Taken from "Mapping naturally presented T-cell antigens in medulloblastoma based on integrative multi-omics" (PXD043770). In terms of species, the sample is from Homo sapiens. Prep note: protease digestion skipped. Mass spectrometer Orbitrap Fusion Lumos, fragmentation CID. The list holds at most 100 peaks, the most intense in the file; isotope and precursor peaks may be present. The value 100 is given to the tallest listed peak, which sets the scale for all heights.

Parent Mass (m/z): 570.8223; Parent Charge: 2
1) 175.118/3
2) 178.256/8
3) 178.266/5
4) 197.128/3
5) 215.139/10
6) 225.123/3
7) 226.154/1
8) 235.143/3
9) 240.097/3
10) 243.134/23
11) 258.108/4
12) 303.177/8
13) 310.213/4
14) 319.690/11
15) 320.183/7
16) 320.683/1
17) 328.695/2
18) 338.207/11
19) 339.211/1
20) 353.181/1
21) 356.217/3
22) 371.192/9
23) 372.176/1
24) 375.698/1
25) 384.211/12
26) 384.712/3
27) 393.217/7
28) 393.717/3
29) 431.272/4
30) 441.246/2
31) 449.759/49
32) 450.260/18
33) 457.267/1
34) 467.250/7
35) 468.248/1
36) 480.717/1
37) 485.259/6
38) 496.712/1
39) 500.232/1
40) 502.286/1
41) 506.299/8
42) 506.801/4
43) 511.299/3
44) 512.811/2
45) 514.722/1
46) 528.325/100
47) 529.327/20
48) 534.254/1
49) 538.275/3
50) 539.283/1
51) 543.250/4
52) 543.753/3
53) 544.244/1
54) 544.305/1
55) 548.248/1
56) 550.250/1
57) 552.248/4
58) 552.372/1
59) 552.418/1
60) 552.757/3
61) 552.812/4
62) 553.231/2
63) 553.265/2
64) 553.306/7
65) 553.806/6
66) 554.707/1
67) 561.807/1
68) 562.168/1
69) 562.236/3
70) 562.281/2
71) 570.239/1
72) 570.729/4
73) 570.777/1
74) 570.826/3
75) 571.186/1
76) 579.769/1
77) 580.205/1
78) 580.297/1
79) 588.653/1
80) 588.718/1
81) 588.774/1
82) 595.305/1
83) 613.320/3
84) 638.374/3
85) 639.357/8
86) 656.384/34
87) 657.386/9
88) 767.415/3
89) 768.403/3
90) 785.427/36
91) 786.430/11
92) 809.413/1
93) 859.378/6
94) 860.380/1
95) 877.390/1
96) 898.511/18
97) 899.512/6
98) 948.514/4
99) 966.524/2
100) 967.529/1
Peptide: EIIEQPKQR (99%)
PTMs: none
Monoisotopic mass: 1139.6299 Da
Matched intensity: 79%
Cleavages seen: 8 of 8
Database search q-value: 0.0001
Protein match: Transcription factor p65 (RELA, Q04206)
Protein positions: 22-30
Taxon: Homo sapiens
Stretches of unproven order: none
Labelled peaks:
m/z 528.325: y4
m/z 449.759: y7++
m/z 785.427: y6
m/z 656.384: y5
m/z 243.134: b2
m/z 529.327: y4 13C
m/z 450.260: y7++ 13C
m/z 898.511: y7
m/z 384.211: y6-H2O++
m/z 338.207: b3-H2O
m/z 786.430: y6 13C
m/z 215.139: a2
m/z 657.386: y5 13C
m/z 371.192: int(IEQ)
m/z 639.357: y5-NH3
m/z 506.299: y8++
m/z 303.177: y2
m/z 320.183: y5-NH3++
m/z 393.217: y6++
m/z 467.250: b4-H2O
m/z 899.512: y7 13C
m/z 485.259: b4
m/z 506.801: y8++ 13C
m/z 431.272: y3
m/z 948.514: b8-H2O
m/z 258.108: int(EQ)
m/z 225.123: b2-H2O
m/z 613.320: b5
m/z 240.097: int(EQ-H2O)
m/z 393.717: y6++ 13C
m/z 511.299: y4-NH3
m/z 384.712: y6-H2O++ 13C
m/z 767.415: y6-H2O
m/z 175.118: y1
m/z 356.217: b3
m/z 768.403: y6-NH3
m/z 328.695: y5++
m/z 966.524: b8
m/z 441.246: y7-NH3++
m/z 226.154: int(PK)
m/z 320.683: y5-NH3++ 13C
m/z 339.211: b3-H2O 13C
m/z 595.305: b5-H2O
m/z 967.529: b8 13C
m/z 353.181: int(IEQ-H2O)
m/z 457.267: a4
m/z 468.248: int(IEQP)